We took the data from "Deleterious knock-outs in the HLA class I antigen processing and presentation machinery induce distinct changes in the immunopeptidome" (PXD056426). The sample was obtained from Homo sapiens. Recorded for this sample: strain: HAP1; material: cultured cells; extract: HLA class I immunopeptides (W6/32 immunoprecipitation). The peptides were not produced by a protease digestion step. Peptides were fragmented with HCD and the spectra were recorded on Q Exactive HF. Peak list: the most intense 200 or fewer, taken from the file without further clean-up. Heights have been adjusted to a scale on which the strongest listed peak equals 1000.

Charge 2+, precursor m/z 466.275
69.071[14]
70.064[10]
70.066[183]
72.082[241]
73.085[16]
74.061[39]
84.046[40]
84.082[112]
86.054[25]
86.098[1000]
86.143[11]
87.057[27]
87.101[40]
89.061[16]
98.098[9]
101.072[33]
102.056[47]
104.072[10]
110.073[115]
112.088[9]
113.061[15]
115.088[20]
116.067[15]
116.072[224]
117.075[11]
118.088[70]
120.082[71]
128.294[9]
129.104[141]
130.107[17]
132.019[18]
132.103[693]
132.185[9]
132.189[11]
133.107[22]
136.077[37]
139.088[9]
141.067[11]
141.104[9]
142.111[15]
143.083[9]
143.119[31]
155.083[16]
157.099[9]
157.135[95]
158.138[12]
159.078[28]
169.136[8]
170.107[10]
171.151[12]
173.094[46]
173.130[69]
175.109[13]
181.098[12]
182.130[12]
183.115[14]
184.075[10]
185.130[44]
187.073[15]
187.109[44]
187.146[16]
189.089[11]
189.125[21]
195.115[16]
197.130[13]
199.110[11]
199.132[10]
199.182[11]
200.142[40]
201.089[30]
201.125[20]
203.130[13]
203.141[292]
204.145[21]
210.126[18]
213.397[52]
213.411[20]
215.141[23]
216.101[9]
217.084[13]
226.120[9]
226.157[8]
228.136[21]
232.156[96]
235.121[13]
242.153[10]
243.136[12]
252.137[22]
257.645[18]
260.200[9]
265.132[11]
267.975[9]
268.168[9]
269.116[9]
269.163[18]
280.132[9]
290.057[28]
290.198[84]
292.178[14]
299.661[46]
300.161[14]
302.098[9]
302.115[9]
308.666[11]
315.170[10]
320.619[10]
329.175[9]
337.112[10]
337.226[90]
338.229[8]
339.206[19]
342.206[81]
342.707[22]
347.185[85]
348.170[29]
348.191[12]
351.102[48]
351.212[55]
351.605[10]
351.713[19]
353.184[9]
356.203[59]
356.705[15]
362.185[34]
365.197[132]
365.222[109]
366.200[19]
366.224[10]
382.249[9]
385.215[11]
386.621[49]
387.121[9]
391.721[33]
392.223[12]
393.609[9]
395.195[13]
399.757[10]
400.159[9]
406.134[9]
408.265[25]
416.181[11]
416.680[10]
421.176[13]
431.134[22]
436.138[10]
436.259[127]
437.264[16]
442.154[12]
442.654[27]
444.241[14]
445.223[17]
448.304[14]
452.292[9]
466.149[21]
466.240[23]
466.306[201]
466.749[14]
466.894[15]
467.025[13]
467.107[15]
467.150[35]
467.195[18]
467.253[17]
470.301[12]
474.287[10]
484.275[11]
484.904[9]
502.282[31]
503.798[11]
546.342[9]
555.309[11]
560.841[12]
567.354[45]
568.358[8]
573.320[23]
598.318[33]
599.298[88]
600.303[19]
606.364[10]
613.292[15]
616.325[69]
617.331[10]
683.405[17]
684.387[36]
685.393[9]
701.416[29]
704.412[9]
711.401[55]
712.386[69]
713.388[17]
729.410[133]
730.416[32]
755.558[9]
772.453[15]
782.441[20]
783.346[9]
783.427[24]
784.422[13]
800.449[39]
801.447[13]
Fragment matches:
* 132.103 = y1
* 203.141 = y2
* 470.301 = y5
* 567.354 = y6
* 704.412 = y7
* 228.136 = b2
* 365.197 = b3
* 616.325 = b6
* 308.666 = b6²⁺
* 729.410 = b7
* 800.449 = b8
* 185.130 = y2-H2O
* 210.126 = b2-H2O
* 347.185 = b3-H2O
* 348.170 = b3-NH3
* 444.241 = b4-H2O
* 445.223 = b4-NH3
* 598.318 = b6-H2O
* 599.298 = b6-NH3
* 299.661 = b6-H2O²⁺
* 711.401 = b7-H2O
* 712.386 = b7-NH3
* 356.203 = b7-H2O²⁺
* 782.441 = b8-H2O
* 783.427 = b8-NH3
* 391.721 = b8-H2O²⁺
* 101.072 = a1
* 200.142 = a2
* 701.416 = a7
* 772.453 = a8
* 155.083 = internal-PG
* 195.115 = internal-PP
* 235.121 = internal-HP
* 242.153 = internal-GLA
* 252.137 = internal-PPG
* 268.168 = internal-PGL
* 339.206 = internal-PGLA
* 365.222 = internal-PPGL
* 436.259 = internal-PPGLA
* 70.066 = immonium P
* 72.082 = immonium V
* 84.046 = immonium Q-NH3
* 86.098 = immonium L/I
* 110.073 = immonium H
* 73.085 = immonium V iso1
* 87.101 = immonium L/I iso1
* 133.107 = y1 iso1
* 204.145 = y2 iso1
* 300.161 = b6-H2O²⁺ iso1
* 348.191 = b3-H2O iso1
* 356.705 = b7-H2O²⁺ iso1
* 366.200 = b3 iso1
* 366.224 = internal-PPGL iso1
* 392.223 = b8-H2O²⁺ iso1
* 437.264 = internal-PPGLA iso1
* 568.358 = y6 iso1
* 600.303 = b6-NH3 iso1
* 617.331 = b6 iso1
* 713.388 = b7-NH3 iso1
* 730.416 = b7 iso1
* 784.422 = b8-NH3 iso1
* 801.447 = b8 iso1
ID: QVHPPGLAL
Match probability: 99%
Not ruled out: nothing close
Formula: C43H70N12O11
Intensity explained: 56%
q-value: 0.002
From protein: Zinc finger protein 40 (HIVEP1, P15822)
Residues: 2509-2517
Organism: Homo sapiens
Precursor neutral mass: 930.535 Da
Order not shown by the fragments: Q1-V2, P5-G6